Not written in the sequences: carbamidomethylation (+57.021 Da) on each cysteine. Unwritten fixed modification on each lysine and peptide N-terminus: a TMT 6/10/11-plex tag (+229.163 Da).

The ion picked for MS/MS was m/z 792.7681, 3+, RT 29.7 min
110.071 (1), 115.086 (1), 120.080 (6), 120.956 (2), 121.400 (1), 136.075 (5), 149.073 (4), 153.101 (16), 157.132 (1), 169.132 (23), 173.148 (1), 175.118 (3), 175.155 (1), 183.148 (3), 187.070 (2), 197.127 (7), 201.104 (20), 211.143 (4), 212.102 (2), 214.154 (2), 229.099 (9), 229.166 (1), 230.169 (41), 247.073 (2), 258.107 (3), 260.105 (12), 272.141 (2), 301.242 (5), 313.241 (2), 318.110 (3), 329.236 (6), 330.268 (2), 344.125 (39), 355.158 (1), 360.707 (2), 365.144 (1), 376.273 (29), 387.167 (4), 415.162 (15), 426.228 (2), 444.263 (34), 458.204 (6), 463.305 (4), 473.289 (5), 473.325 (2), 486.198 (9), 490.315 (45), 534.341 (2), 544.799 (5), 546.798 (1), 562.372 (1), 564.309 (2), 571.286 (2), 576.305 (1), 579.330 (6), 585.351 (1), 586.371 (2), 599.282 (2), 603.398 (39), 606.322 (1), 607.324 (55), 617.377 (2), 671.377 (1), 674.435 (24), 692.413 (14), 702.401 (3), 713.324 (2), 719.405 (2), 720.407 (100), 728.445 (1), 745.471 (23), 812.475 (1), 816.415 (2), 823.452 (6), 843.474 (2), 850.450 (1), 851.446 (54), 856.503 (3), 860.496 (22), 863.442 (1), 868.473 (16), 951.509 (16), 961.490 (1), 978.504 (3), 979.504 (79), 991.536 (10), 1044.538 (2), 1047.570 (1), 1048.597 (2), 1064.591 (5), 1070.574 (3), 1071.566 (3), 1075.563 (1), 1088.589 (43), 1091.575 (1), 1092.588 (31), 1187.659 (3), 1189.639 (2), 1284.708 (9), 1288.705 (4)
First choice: VDYIMQLPVPMDAALNK
Est. probability: 99%
Mods: only the fixed ones
Chemical formula: C102[13C]8H180N22[15N]2O29S2
Bond coverage: 16 of 16
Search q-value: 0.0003
Precursor neutral mass: 2375.282 Da
Residues whose order the peaks leave open: none
Fragment matches:
- imm(Y), 136.075
- internal-PV-CO, 169.132
- internal-LP-CO, 183.148
- internal-DA, 187.070
- internal-PV, 197.127
- internal-PM-CO, 201.104
- internal-LP, 211.143
- internal-PM, 229.099
- cleaved tag, 230.169
- internal-MD, 247.073
- internal-DAA, 258.107
- internal-MQ, 260.105
- a1+, 301.242
- internal-MDA, 318.110
- b1+, 329.236
- internal-PMD, 344.125
- y1+, 376.273
- internal-PMDA, 415.162
- b2+, 444.263
- y2-NH3+, 473.289
- internal-PMDAA, 486.198
- y2+, 490.315
- y8++, 544.799
- a3+, 579.330
- y3-NH3+, 586.371
- internal-PMDAAL, 599.282
- y3+, 603.398
- b3+, 607.324
- y4+, 674.435
- a4+, 692.413
- b4-H2O+, 702.401
- b4+, 720.407
- y5-NH3+, 728.445
- y5+, 745.471
- a5+, 823.452
- y6-NH3+, 843.474
- b5+, 851.446
- y6+, 860.496
- a6+, 951.509
- b6-H2O+, 961.490
- b6+, 979.504
- y7+, 991.536
- a7+, 1064.591
- y8-H2O+, 1070.574
- y8-NH3+, 1071.566
- b7-NH3+, 1075.563
- y8+, 1088.589
- b7+, 1092.588
- y9+, 1187.659
- b8+, 1189.639
- y10+, 1284.708
- b9+, 1288.705

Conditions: The proteins underwent trypsin digestion. MS2 fragmentation method: HCD.